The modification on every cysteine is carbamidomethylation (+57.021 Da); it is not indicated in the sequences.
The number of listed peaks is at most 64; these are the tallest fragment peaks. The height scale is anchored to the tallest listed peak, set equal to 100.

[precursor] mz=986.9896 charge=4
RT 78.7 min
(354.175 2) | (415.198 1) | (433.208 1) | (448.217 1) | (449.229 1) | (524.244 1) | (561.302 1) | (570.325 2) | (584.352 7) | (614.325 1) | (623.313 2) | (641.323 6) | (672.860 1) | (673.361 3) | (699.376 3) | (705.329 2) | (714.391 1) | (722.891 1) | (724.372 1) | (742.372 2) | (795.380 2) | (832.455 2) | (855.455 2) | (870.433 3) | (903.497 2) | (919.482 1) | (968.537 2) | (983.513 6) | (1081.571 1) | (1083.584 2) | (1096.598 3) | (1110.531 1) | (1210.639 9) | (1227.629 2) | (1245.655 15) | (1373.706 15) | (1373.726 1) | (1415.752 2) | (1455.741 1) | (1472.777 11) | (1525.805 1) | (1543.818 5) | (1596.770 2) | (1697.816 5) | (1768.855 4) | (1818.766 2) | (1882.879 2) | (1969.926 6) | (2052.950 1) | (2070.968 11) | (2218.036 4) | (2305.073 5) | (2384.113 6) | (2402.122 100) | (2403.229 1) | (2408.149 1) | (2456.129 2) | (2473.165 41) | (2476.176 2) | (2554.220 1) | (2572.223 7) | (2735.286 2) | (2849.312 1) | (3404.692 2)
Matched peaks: 584.352 -> y_5, 699.376 -> y_6 +D, 1596.770 -> y_15, 1697.816 -> y_16 +T, 1768.855 -> y_17 +A, 1882.879 -> y_18 +N, 1969.926 -> y_19 +S, 2070.968 -> y_20 +T, 2218.036 -> y_21 +F, 2305.073 -> y_22 +S, 2402.122 -> y_23 +P, 2473.165 -> y_24 +A, 2572.223 -> y_25 +V, 2735.286 -> y_26 +Y, 2849.312 -> y_27 +N, 354.175 -> b_4, 641.323 -> b_7 +TSV, 742.372 -> b_8 +T, 870.433 -> b_9 +Q, 983.513 -> b_10 +I, 1096.598 -> b_11 +L, 1210.639 -> b_12 +N, 1373.706 -> b_13 +Y, 1472.777 -> b_14 +V, 1543.818 -> b_15 +A, 2052.950 -> y_20-H2O, 2384.113 -> y_23-H2O, 2456.129 -> y_24-NH3, 2554.220 -> y_25-H2O, 524.244 -> b_6-H2O, 623.313 -> b_7-H2O, 724.372 -> b_8-H2O, 1455.741 -> b_14-NH3, 1525.805 -> b_15-H2O, 433.208 -> int(PSFT), 448.217 -> int(NYVA)
Possible peptides:
  GAPQTSVTQILNYVAPSFTSNATSTADATDHVDPAQLR (0.99)
Modified residues: none; Elemental formula: C169H266N48O61; Calculated monoisotopic mass: 3943.9188 Da; Error: +2.7 ppm; Neutral mass: 3943.929 Da; Residues whose order the peaks leave open: G1-Q4, T5-V7, S24-V32, P34-R38

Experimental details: The material is from Flavobacterium johnsoniae. The protease here was trypsin. Recorded on timsTOF Pro.